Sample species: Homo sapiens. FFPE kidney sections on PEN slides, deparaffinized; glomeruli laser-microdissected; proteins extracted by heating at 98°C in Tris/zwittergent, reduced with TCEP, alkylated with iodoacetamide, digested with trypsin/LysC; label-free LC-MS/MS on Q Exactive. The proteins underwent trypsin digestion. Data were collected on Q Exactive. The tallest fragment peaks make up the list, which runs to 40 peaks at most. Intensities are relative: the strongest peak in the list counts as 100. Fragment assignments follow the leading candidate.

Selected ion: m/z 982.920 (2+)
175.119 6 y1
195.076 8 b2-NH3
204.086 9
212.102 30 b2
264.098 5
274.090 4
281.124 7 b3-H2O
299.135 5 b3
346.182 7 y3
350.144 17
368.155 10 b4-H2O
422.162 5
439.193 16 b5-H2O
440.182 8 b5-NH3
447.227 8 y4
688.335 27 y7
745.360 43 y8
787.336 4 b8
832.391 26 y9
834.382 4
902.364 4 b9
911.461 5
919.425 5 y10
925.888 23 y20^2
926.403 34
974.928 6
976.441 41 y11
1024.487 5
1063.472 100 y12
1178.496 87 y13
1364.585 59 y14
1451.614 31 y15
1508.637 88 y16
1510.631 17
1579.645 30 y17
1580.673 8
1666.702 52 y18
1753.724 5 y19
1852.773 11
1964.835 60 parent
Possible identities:
  NPSSAGSWN(+0.98)SGSSGPGSTGNR (secure, 99%)
PTMs: deamidation on N9
Elemental formula: C77H117N27O34
Monoisotopic mass: 1963.8256 Da
Cleavages seen: 17 of 20
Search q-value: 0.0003
Protein match: Fibrinogen alpha chain (FGA, P02671)
Residues: 288-308
Protein's organism: Homo sapiens
Measured neutral mass: 1963.825 Da
Order taken from the database: P15-S17, G19-N20